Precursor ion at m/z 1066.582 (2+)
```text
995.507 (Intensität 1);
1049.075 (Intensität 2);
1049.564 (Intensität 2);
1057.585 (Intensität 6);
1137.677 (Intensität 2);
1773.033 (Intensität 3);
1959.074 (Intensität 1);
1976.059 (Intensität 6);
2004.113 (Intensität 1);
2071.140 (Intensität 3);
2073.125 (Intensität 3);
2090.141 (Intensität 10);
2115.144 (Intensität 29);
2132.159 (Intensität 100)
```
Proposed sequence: ETERPRPEPGVGQIQIAVR [uncertain, 60%]
Measured neutral mass: 2131.149 Da
Identified fragments: 1137.677 = y11+, 1773.033 = y16+, 995.507 = b8+, 1057.585 = prec-H2O++, 2132.159 = prec+

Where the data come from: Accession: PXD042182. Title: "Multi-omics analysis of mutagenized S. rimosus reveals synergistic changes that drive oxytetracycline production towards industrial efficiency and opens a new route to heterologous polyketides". Sampled organism(s): Streptomyces rimosus subsp. rimosus. The sample: material: cells. Protease: trypsin. Source instrument: Q Exactive HF. Peaks come from MaxQuant's processed lists, in which most multiply charged fragments are given as 1+.